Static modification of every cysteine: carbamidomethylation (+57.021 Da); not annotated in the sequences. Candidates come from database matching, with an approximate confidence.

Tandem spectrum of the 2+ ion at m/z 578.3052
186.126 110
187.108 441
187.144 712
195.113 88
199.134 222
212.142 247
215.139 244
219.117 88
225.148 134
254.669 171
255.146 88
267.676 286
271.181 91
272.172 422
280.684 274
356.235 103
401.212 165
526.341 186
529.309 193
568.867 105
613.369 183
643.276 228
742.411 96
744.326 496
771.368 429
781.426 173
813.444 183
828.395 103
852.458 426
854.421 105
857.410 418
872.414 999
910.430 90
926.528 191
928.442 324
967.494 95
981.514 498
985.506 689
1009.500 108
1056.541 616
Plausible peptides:
1) VALTGLTMAEK + a sodium ion in place of a proton (+21.982 Da) (site open), 90%
Annotated peaks:
771.368: y7
872.414: y8
967.494: y9-H2O
985.506: y9
1009.500: b10
1056.541: y10

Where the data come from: Experimental condition: organism: Escherichia coli prey with Bdellovibrio bacteriovorus predator; strain: B. bacteriovorus HD100 Δbd0875 on E. coli S17-1; material: empty bdelloplasts enriched by Percoll gradient; genotype: predator deletion of bd0875 (MIDAS adhesin). The digesting enzyme was trypsin. Run on Q Exactive, fragmented with HCD.